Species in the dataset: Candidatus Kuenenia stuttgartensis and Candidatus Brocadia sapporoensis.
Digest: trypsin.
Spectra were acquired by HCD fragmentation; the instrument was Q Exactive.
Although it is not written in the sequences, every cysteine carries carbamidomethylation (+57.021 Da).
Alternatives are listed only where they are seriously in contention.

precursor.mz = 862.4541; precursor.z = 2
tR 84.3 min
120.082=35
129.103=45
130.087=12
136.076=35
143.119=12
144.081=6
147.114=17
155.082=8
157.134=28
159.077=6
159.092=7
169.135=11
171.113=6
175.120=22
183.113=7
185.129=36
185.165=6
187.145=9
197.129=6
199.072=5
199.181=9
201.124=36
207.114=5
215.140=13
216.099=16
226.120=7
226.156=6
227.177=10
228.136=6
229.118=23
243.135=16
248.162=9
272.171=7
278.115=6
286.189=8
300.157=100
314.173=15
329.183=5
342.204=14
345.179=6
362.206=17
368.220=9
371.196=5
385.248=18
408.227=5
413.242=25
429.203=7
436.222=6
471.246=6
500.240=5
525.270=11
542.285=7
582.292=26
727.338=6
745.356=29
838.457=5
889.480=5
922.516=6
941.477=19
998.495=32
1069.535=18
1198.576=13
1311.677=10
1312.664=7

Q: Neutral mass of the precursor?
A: Subtract 1.00728 from the m/z and multiply the result by 2: 1722.894 Da.

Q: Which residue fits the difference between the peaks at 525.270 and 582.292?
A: They sit 57.022 apart, and that matches glycine (G) (residue mass 57.021).

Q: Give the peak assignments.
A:
b3: 300.157
y1-H2O: 129.103
internal LD-CO: 201.124
b2: 185.129
imm. Y: 136.076
y9: 998.495
y6: 745.356
a2: 157.134
y5: 582.292
b4: 413.242
internal LD: 229.118
y8: 941.477
y10: 1069.535
a4: 385.248
y3: 362.206
y1: 147.114
internal LE: 243.135
internal NT: 216.099
internal LEA: 314.173
internal LDI: 342.204
internal LE-CO: 215.140
y11: 1198.576
y1-NH3: 130.087
y4: 525.270
internal PV-CO: 169.135
internal IL: 227.177
internal IL-CO: 199.181
y2: 248.162
internal GP: 155.082
internal AGP: 226.120
y3-NH3: 345.179
internal PV: 197.129
y8²⁺: 471.246
y6-H2O: 727.338
internal YN: 278.115
internal LEAG: 371.196

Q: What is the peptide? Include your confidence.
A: ALDILEAGPVYGYNTK
Match confidence: secure

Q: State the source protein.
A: Malate dehydrogenase (mdh, A0A2C9CJS7, Kuenenia stuttgartiensis), residues 44 to 59.

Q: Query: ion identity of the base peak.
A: m/z 300.157 is identified as b3, representing the first 3 residues (ALD), charge 1+.

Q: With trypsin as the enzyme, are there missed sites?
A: Zero missed sites.

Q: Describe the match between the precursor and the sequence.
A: The error is +6.3 ppm relative to the theoretical m/z of 862.4487.